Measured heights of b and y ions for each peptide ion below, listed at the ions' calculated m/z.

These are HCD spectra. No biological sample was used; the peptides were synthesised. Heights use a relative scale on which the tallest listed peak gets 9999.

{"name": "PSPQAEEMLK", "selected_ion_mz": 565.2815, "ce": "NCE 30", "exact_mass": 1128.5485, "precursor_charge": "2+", "mz": [147.1128, 185.0921, 260.1969, 391.2374, 424.7128, 473.2391, 516.7551, 520.2800, 610.2831, 649.3225, 720.3597, 739.3257, 848.4182, 870.3662, 945.4710, 1032.5031], "int": [700, 1800, 300, 300, 100, 9999, 800, 300, 200, 400, 1700, 100, 900, 100, 3300, 900], "assignment": ["y_1", "b_2", "y_2", "y_3", "y_7 2+", "y_8 2+", "y_9 2+", "y_4", "b_6", "y_5", "y_6", "b_7", "y_7", "b_8", "y_8", "y_9"]}

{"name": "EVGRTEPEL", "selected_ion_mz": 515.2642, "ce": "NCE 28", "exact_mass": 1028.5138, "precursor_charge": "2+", "mz": [132.1019, 229.1183, 261.1445, 358.1973, 385.1956, 442.2408, 449.7169, 543.2885, 672.3311, 769.3839, 801.4101, 898.4265, 900.4785], "int": [8500, 1500, 750, 9247, 1000, 500, 1250, 750, 9999, 1000, 8998, 8500, 500], "assignment": ["y_1", "b_2", "y_2", "y_3", "b_7 2+", "b_4", "b_8 2+", "b_5", "b_6", "b_7", "y_7", "b_8", "y_8"]}

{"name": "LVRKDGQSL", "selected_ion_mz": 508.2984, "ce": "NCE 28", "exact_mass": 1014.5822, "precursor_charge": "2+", "mz": [132.1019, 213.1598, 219.1339, 347.1925, 369.2609, 399.2350, 402.2221, 404.2140, 442.7511, 451.7563, 497.3558, 519.2409, 612.3828, 647.3359, 669.4042, 797.4628, 803.4370, 884.4948, 902.5054], "int": [1100, 1400, 4399, 900, 1300, 2099, 600, 1100, 6098, 9999, 3100, 800, 6098, 500, 1200, 5000, 2500, 600, 1200], "assignment": ["y_1", "b_2", "y_2", "y_3", "b_3", "b_7 2+", "y_7 2+", "y_4", "b_8 2+", "y_8 2+", "b_4", "y_5", "b_5", "y_6", "b_6", "b_7", "y_7", "b_8", "y_8"]}

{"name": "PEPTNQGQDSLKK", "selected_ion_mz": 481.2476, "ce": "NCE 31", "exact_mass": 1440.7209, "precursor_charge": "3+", "mz": [147.1128, 227.1026, 238.1656, 275.2078, 324.1554, 359.7083, 388.2191, 388.2918, 425.2031, 452.2484, 475.3239, 509.2698, 539.2460, 559.7936, 590.3508, 608.3200, 667.3046, 672.8413, 718.4094, 724.3260, 775.4308, 903.4894, 1017.5323, 1118.5801], "int": [1500, 4699, 200, 1100, 200, 200, 500, 300, 1000, 200, 1300, 800, 1400, 1200, 2199, 9999, 200, 400, 1100, 300, 3200, 400, 800, 500], "assignment": ["y_1", "b_2", "y_4 2+", "y_2", "b_3", "y_6 2+", "y_7 2+", "y_3", "b_4", "y_8 2+", "y_4", "y_9 2+", "b_5", "y_10 2+", "y_5", "y_11 2+", "b_6", "y_12 2+", "y_6", "b_7", "y_7", "y_8", "y_9", "y_10"]}

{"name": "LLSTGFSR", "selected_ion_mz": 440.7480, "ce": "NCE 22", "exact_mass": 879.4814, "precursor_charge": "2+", "mz": [227.1754, 314.2074, 327.6639, 384.2060, 409.2194, 466.2408, 567.2885, 654.3206, 767.4046], "int": [2800, 300, 100, 100, 100, 700, 800, 9999, 900], "assignment": ["b_2", "b_3", "y_6 2+", "y_7 2+", "y_3", "y_4", "y_5", "y_6", "y_7"]}

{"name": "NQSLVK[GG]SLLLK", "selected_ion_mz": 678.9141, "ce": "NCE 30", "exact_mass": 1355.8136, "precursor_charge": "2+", "mz": [147.1128, 243.1088, 260.1969, 330.1408, 373.2809, 443.2249, 457.8053, 486.3650, 542.2933, 557.8633, 573.3970, 621.8926, 784.4312, 815.5349, 914.6033, 984.5472, 1027.6874, 1114.7194, 1210.7155], "int": [3601, 6201, 2600, 3000, 1600, 800, 500, 700, 700, 600, 3501, 1899, 600, 5800, 6699, 500, 4399, 9999, 400], "assignment": ["y_1", "b_2", "y_2", "b_3", "y_3", "b_4", "y_7 2+", "y_4", "b_5", "y_9 2+", "y_5", "y_10 2+", "b_6", "y_6", "y_7", "b_8", "y_8", "y_9", "b_10"]}